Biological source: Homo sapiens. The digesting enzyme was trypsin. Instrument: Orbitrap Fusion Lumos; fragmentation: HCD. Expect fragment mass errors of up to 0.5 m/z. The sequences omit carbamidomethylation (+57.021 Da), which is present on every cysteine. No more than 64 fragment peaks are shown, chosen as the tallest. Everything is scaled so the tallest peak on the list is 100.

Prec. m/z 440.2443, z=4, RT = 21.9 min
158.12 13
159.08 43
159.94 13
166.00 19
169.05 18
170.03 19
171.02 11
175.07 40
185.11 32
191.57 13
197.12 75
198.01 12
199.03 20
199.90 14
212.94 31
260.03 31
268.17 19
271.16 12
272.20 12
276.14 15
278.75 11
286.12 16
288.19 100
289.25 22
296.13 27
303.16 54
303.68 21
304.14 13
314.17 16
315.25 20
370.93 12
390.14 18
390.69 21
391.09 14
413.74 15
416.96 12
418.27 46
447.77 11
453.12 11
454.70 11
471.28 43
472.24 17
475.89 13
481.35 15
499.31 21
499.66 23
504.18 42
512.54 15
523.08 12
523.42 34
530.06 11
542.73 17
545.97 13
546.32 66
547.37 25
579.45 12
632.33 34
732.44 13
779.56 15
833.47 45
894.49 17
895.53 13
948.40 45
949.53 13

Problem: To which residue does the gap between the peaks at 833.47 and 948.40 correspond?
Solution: Delta = 114.93; match: aspartate (D) (residue mass 115.03).

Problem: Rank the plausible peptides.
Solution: KLGTVITPDTWKDGAR [secure, 99%]

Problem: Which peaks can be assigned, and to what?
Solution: 158.12 -> y1-17, 159.08 -> immonium W, 175.07 -> y1, 271.16 -> a3, 286.12 -> y3-17, 303.16 -> y3, 418.27 -> y4, 499.31 -> b5, 523.42 -> y9^2, 546.32 -> y5, 547.37 -> y5 M+1, 732.44 -> y6, 833.47 -> y7, 948.40 -> y8, 949.53 -> y8 M+1